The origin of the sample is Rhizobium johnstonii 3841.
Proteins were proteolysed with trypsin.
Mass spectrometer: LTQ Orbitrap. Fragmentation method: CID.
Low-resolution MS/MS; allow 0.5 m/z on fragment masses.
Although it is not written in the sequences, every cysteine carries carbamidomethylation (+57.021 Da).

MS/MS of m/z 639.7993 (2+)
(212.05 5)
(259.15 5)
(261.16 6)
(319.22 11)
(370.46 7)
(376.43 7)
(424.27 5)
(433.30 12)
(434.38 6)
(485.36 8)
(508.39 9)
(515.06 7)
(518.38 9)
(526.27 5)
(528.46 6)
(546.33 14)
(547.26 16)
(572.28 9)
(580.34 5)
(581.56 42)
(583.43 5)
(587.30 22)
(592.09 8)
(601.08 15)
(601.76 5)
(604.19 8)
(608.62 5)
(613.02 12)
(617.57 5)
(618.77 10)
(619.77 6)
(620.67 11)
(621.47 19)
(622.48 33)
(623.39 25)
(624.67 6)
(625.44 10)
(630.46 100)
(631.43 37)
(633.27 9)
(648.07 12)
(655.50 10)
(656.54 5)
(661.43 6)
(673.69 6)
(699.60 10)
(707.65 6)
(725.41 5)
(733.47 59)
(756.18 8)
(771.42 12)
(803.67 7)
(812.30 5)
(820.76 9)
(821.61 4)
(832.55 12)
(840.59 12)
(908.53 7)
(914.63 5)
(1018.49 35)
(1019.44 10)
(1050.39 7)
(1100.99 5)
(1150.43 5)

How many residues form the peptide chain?
Its length is 12 residues.

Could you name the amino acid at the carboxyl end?
Lysine, written K.

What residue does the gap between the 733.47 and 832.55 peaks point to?
The gap comes to 99.08. The residue that fits is valine (V), residue mass 99.07.

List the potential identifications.
IFDAVDANNDGK - 99%

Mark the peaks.
b2 = 261.16; y3 = 319.22; y4 = 433.30; a5 = 518.38; b5-H2O = 528.46; b5 = 546.33; y5 = 547.26; y11++ = 583.43; p-H2O++ = 630.46; b6 = 661.43; y7 = 733.47; y8 = 832.55; y10 = 1018.49; y10 isotope = 1019.44